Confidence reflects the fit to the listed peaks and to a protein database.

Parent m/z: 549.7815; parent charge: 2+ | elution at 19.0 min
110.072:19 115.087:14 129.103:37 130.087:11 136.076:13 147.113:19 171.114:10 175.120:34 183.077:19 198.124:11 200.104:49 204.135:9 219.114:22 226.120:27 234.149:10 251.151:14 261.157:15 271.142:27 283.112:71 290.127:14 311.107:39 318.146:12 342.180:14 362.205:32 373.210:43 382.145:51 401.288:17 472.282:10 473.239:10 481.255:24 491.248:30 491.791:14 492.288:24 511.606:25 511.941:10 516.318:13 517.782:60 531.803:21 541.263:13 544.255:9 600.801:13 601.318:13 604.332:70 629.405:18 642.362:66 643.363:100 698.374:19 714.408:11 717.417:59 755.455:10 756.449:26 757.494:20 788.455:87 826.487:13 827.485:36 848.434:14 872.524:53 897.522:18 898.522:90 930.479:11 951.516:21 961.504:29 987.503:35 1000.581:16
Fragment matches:
129.103 y1-H2O
130.087 y1-NH3
136.076 imm(Y)
147.113 y1
204.135 y2
261.157 y3
283.112 a2
311.107 b2
318.146 b3-CH4SO
362.205 y4
382.145 b3
473.239 y5-H2O
491.248 y5
517.782 parent-CH4SO++
541.263 parent-NH3++
604.332 y6
717.417 y7
788.455 y8
951.516 y9
First choice: M[+15.9949]YAIIETGGK
ID confidence: confident, 99%
PTMs: oxidation on M1 | Formula: C48H79N11O16S | Intensity explained: 37% | Bonds covered: 9 of 9 | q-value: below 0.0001 | Source protein: Large ribosomal subunit protein bL21 (rplU, Q72DK2)

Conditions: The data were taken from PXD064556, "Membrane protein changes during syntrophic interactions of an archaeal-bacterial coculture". The study's record names Nitratidesulfovibrio vulgaris str. Hildenborough and Methanococcus maripaludis S2. The sample: material: whole cells; medium: CCMA medium, anaerobic, 37 °C; time: stationary phase. Protein cleavage by trypsin. Mass spectrometer: Orbitrap Exploris 480. Fragmentation method: HCD.